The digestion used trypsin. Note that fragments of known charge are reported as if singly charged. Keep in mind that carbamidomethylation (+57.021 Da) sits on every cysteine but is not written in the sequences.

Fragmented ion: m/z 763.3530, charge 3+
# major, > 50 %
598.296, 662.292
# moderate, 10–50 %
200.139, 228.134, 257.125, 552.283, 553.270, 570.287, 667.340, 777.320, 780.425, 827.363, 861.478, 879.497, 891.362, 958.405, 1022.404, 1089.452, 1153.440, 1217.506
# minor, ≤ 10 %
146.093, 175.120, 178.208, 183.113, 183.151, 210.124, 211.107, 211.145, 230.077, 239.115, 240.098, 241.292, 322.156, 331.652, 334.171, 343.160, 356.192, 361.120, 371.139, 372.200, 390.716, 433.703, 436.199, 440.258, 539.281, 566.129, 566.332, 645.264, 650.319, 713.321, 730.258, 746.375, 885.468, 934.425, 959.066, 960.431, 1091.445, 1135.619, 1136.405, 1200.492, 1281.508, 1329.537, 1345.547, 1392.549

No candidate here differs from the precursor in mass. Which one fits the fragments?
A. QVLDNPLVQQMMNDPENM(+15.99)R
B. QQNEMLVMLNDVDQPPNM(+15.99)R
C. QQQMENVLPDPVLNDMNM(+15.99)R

Answer: A, QVLDNPLVQQMMNDPENM(+15.99)R. The number of matched b and y ions is 16 for A, 4 for B and 6 for C.

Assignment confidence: 0.99
What each peak is:
mz,ion
175.120,y1
183.151,int PL-CO
200.139,a2
210.124,b2-H2O
211.107,b2-NH3
211.145,int PL
228.134,b2
230.077,int DN
257.125,int QQ
322.156,y2
331.652,y5²⁺
343.160,int LDN
356.192,int VQQ
361.120,int MND
372.200,y3-CH4SO
436.199,y3
552.283,b5-H2O
553.270,b5-NH3
566.332,int PLVQQ
570.287,b5
598.296,y5-CH4SO
645.264,y5-NH3
650.319,b6-NH3
662.292,y5
667.340,b6
713.321,y6-CH4SO
777.320,y6
780.425,b7
827.363,y7-CH4SO
861.478,b8-H2O
879.497,b8
891.362,y7
958.405,y8-CH4SO
1022.404,y8
1089.452,y9-CH4SO
1135.619,b10
1136.405,y9-NH3
1153.440,y9
1217.506,y10-CH4SO
1281.508,y10
1392.549,y11-NH3